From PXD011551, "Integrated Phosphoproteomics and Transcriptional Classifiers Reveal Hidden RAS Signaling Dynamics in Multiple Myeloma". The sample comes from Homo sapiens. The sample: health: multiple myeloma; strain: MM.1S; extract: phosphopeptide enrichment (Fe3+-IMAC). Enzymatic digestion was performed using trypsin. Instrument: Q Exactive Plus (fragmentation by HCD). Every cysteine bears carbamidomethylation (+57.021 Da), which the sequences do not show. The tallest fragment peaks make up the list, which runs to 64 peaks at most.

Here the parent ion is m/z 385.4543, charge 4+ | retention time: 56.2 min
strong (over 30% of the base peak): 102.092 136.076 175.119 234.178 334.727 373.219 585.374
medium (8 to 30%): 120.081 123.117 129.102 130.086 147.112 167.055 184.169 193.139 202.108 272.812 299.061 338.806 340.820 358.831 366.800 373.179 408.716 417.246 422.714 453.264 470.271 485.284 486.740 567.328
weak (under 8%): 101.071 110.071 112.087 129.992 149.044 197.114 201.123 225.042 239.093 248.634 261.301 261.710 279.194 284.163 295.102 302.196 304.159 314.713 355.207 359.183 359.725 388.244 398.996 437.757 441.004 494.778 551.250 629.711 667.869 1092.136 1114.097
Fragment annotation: 175.12: y_1, 373.22: y_3, 470.27: y_4, 567.33: y_5, 284.16: y_5^2, 494.78: y_9^2, 551.25: b_4, 373.18: b_6^2, 422.71: b_7^2, 486.74: b_8^2, 355.21: y_3-H2O, 453.26: b_4-H3PO4, 437.76: b_8-H3PO4^2, 101.07: imm. Q, 112.09: imm. R-NH3
Ranking: {"GRRT(ph)PPVQPPPTR": "very strong"}
Molecular formula: C63H108N23O20P | Theoretical neutral mass: 1537.7879 Da | Mass error: +0.2 ppm | Matched intensity: 22% | Bonds covered: 7 of 12 | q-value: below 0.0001 | Protein: Centrosomal protein CCDC61 (CCDC61, Q9Y6R9) | Species: Homo sapiens | Measured neutral mass: 1537.788 Da | Residues the ladder does not order: G1-T4, P11-T12